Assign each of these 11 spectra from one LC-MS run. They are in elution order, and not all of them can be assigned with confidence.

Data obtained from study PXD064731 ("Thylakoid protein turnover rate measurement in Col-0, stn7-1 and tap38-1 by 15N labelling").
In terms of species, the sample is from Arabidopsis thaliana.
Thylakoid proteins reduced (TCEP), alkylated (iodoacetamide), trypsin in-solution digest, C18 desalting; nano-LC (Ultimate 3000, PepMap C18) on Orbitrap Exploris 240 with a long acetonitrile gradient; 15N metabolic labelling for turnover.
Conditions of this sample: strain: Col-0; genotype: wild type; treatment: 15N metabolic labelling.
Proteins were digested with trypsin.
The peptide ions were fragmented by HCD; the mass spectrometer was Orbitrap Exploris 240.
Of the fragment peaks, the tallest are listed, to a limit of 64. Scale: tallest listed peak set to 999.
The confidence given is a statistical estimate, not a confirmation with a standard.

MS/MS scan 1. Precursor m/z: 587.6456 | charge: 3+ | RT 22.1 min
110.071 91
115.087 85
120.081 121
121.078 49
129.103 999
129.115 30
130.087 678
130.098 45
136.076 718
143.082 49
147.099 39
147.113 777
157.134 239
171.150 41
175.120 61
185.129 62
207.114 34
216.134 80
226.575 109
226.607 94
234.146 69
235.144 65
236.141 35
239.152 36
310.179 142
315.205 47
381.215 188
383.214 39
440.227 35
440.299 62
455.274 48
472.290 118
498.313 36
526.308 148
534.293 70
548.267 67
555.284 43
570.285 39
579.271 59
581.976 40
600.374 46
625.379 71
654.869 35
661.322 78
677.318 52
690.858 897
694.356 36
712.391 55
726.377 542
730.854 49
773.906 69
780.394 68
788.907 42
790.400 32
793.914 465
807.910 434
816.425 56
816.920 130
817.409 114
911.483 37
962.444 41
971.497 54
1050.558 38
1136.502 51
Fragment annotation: y1-H2O (129.103), imm(R) (129.115), y1-NH3 (130.087), imm(Y) (136.076), y1 (147.113), a2 (157.134), b2 (185.129), y2 (310.179), y3 (381.215), b4 (440.299), b10^2 (534.293), y12^2 (661.322), y6-NH3 (677.318), b13^2 (690.858), b14^2 (726.377), y13-NH3^2 (730.854), y14-NH3^2 (780.394), y14^2 (788.907), b15^2 (807.910), b9 (911.483), b10-NH3 (1050.558)
Peptide call: AIVRPGGMERPTDAYK
Reliability: strong
Competing matches: none found
Precursor mass error: +6.3 ppm | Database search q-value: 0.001

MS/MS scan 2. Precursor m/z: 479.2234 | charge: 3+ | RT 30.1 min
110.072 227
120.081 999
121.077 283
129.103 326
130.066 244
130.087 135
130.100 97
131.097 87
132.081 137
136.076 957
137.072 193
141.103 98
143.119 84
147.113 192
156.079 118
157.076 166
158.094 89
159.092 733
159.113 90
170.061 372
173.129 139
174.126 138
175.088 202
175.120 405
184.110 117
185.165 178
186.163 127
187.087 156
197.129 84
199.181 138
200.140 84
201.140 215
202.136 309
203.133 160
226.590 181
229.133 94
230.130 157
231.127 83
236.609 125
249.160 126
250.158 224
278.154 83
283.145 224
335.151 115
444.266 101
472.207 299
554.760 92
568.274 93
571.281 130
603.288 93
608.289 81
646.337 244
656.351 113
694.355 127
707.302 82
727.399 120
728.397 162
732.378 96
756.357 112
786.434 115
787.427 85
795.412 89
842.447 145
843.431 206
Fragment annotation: imm(H) (110.072), y1-NH3 (158.094), imm(W) (159.092), y1 (175.120), y3^2 (236.609), y2 (335.151), y3 (472.207), y9^2 (568.274), y4 (571.281)
Peptide call: WNVQAEIVHC[+57.0215]R with an aluminium ion in place of three protons (+23.958 Da); the site is not settled
Reliability: moderate
Competing matches: none found

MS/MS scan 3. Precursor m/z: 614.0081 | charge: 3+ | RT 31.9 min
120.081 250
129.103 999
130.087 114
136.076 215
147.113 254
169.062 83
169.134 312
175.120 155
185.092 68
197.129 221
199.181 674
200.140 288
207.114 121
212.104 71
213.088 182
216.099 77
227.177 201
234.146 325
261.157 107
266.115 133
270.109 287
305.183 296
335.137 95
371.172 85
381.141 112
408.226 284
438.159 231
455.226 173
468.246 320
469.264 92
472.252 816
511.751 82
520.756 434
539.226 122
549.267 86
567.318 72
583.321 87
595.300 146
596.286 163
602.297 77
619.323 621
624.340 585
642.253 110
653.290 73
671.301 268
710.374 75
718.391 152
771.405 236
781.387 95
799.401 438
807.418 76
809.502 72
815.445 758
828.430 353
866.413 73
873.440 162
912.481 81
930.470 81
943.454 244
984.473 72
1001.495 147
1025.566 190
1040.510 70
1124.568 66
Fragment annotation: imm(F) (120.081), y1-H2O (129.103), y1-NH3 (130.087), y1 (147.113), b3-H2O^2 (169.134), a2 (199.181), b2 (227.177), y2 (261.157), y7^2 (408.226), y4-NH3 (455.226), y4 (472.252), y5-NH3 (602.297), y5 (619.323), y6 (718.391), y15^2 (807.418), y7 (815.445), y8 (930.470), b10 (1025.566)
Peptide call: IIKPGSVNTDPVFPNNK
Reliability: very strong
Competing matches: none found
Precursor mass error: +7.3 ppm | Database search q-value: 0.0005

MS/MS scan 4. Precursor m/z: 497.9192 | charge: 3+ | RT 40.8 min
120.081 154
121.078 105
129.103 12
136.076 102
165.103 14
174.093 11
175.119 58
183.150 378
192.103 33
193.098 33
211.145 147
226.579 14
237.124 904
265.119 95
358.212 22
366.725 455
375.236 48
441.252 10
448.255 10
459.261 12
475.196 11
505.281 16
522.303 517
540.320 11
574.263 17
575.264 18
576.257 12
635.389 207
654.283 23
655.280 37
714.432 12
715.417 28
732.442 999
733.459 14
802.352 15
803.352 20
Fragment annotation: imm(F) (120.081), y1 (175.119), b10^2 (574.263)
Peptide call: FEVPVDC[+57.0215]SGRAVR
Reliability: very weak
Competing matches: none found

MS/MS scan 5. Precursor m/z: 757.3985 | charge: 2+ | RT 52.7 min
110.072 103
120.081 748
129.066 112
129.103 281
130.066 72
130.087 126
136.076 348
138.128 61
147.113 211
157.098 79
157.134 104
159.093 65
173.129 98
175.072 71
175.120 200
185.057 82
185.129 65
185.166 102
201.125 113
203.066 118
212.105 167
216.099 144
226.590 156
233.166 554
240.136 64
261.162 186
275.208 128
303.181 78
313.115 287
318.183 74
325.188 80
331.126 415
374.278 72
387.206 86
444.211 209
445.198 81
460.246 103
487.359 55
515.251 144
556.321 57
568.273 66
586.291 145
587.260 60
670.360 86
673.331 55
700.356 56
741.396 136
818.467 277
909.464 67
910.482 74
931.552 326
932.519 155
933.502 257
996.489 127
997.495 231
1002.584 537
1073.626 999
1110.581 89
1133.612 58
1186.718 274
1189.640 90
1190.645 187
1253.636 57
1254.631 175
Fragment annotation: imm(F) (120.081), y1 (175.120), a2 (233.166), b2 (261.162), y2 (303.181), b3 (318.183), b4-H2O (387.206), y7 (909.464), y8 (996.489), y11-CH4SO (1189.640), y11 (1253.636)
Peptide call: FLGSISAM[+15.9949]QFIQR
Reliability: moderate
Competing matches: none found

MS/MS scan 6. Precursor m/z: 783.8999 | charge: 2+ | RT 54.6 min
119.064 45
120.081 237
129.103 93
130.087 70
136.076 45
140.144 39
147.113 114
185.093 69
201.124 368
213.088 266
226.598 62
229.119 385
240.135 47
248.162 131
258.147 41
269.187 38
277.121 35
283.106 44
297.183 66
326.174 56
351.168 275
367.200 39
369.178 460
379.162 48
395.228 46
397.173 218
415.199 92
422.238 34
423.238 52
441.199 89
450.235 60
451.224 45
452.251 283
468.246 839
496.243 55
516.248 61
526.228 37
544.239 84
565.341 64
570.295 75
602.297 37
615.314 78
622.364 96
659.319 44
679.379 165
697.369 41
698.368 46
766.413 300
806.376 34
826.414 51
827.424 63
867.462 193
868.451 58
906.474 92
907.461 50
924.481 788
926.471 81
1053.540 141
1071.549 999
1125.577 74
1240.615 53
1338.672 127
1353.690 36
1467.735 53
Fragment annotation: imm(F) (120.081), y1-H2O (129.103), y1-NH3 (130.087), y1 (147.113), a2 (201.124), b2 (229.119), y2 (248.162), y3 (395.228), ED[-18.0106]GI internal (397.173), D[-18.0106]GIF internal (415.199), y4 (452.251), a5 (468.246), b5 (496.243), y5 (565.341), y6 (622.364), y7 (679.379), y8 (766.413), y9 (867.462), y10-H2O (906.474), y10-NH3 (907.461), y10 (924.481), y11-H2O (1053.540), y11 (1071.549), y14 (1338.672)
Peptide call: VED[-18.0106]GIFGTSGGIGFTK
Reliability: strong
Competing matches: none found
Precursor mass error: +8.1 ppm | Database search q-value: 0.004

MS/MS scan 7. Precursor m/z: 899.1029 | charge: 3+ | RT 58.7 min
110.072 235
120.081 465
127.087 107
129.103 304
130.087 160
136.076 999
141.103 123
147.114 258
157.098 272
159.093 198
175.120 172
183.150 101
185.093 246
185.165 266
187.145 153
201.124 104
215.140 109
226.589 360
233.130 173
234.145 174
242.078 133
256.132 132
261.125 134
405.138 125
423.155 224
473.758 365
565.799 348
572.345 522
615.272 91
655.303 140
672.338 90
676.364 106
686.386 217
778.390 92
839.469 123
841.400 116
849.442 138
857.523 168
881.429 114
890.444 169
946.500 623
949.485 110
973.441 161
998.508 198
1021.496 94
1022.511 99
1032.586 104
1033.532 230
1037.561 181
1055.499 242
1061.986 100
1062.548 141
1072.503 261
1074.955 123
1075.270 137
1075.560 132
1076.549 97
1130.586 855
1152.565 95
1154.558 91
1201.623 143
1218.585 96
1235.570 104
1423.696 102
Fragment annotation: y1-H2O (129.103), y1-NH3 (130.087), imm(Y) (136.076), y1 (147.114), PS-CO internal (157.098), imm(W) (159.093), PS internal (185.093), PY-CO internal (233.130), y2 (234.145), APS internal (256.132), PY internal (261.125), YGSD internal (423.155), y8^2 (473.758), y10^2 (565.799), y5 (572.345), b7-NH3 (655.303), b7 (672.338), y6 (686.386), y7 (849.442), y8 (946.500), b9 (973.441), y9 (1033.532), b10 (1072.503), y10 (1130.586), y11 (1201.623), b11 (1235.570)
Peptide call: LGNTTGQWDVYGSDAPSPYNPLQSK
Reliability: very strong
Competing matches: none found
Precursor mass error: +11.4 ppm | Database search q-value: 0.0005

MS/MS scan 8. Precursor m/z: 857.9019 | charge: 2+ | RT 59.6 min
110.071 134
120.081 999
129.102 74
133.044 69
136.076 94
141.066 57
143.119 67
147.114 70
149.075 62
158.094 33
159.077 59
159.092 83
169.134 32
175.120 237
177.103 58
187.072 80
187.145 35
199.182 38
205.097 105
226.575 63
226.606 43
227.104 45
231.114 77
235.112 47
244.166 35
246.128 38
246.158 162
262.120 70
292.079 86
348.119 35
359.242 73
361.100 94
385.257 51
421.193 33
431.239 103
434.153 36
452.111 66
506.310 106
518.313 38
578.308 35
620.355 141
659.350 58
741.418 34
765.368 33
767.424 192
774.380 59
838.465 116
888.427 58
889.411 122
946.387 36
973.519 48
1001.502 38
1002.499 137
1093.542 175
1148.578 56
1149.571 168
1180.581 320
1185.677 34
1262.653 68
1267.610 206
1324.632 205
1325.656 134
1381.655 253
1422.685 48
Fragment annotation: imm(F) (120.081), y1-NH3 (158.094), a2 (159.077), y1 (175.120), FG-CO internal (177.103), b2 (187.072), FG internal (205.097), y2 (246.158), FN internal (262.120), y3 (359.242), y4 (506.310), y5 (620.355), y6 (767.424), y7 (838.465), y10 (1093.542), y11 (1180.581), y12 (1267.610), y13 (1324.632), y14 (1381.655)
Peptide call: ADFGGSSD[-18.0106]GTAFNFLAR
Reliability: moderate
Competing matches: ADFGGSSDGT[-18.0106]AFNFLAR [very weak]

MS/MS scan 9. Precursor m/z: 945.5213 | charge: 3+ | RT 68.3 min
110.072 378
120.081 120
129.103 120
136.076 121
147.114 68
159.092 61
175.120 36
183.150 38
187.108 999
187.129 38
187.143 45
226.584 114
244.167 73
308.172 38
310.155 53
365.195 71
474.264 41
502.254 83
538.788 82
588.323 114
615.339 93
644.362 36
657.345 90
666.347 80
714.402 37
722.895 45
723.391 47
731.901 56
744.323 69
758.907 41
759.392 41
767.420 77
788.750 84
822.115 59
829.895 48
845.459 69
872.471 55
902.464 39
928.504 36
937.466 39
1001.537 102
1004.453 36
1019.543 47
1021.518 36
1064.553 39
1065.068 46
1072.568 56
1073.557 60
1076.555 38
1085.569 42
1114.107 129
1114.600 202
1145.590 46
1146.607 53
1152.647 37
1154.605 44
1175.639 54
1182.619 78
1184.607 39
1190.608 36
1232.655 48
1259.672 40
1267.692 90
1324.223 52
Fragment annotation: imm(F) (120.081), y1-H2O (129.103), y1 (147.114), y3^2 (187.108), y2 (244.167), y21-H2O^2 (1145.590), y23^2 (1259.672)
Peptide call: LSLLPPVFSVVNSSSSRSKDMNLEPK as its M+3 isotope
Reliability: very weak
Competing matches: none found

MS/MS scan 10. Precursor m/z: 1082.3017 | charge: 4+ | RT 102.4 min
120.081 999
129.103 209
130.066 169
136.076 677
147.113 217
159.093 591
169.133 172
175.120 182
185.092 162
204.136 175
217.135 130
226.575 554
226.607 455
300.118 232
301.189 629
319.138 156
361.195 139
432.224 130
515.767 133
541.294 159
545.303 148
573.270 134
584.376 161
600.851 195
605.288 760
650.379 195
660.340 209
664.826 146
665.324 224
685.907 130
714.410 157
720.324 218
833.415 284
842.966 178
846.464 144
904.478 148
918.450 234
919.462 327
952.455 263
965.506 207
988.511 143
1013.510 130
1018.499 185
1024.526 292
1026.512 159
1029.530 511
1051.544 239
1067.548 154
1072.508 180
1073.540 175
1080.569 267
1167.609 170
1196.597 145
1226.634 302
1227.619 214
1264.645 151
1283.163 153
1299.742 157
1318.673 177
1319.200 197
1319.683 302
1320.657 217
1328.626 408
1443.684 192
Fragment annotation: imm(F) (120.081), imm(Y) (136.076), imm(W) (159.093), y1 (175.120), DPS internal (300.118), y2 (361.195), y4-CH4SO (541.294), y4 (605.288), y11^2 (664.826), y11^2 M+1 (665.324), y5 (720.324), b19^2 (988.511), y8 (1029.530), b21^2 (1080.569), b23^2 (1226.634), b24^2 (1283.163), b25^2 (1318.673), y11 (1328.626), y12 (1443.684)
Peptide call: LLSVHIMHTALVAGWAGSMALYELAVFDPSDPVLDPM[+15.9949]WR as its M+1 isotope
Reliability: moderate
Competing matches: LLSVHIMHTALVAGWAGSMALYELAVFDPSDPVLDPMW[+15.9949]R as its M+1 isotope [very weak]
Protein match: Photosystem II CP47 reaction center protein (psbB, A0A8F5P3R8)

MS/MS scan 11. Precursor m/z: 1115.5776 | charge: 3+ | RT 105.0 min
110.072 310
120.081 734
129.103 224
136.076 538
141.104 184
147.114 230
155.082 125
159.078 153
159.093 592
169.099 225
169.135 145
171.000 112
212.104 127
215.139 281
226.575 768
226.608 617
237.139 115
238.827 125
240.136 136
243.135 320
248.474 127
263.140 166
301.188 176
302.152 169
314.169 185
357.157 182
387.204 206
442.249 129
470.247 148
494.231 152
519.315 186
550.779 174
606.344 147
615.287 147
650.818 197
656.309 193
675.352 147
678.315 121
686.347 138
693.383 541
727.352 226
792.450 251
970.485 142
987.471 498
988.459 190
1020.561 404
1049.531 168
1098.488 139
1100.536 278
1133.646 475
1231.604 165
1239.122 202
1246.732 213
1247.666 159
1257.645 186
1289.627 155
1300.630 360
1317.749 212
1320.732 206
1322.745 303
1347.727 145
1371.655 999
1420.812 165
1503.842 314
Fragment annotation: imm(H) (110.072), imm(F) (120.081), y1-H2O (129.103), AP-CO internal (141.104), y1 (147.114), GT internal (159.078), AP internal (169.099), TL internal (215.139), b2 (237.139), AAP internal (240.136), b4^2 (243.135), MGI internal (302.152), PAMGI internal (470.247), b10^2 (494.231), y5 (519.315), b11^2 (550.779), y6 (606.344), b12^2 (615.287), b13^2 (650.818), b14^2 (686.347), y7 (693.383), y8 (792.450), b10 (987.471), y10 (1020.561), b11 (1100.536), y11 (1133.646), y12 (1246.732), b13 (1300.630), y13 (1317.749), b14 (1371.655), y15 (1503.842)
Peptide call: HVTFSTADGALEAAPAMGIADAILDLVSSGTTLK as its M+1 isotope
Reliability: strong
Competing matches: none found
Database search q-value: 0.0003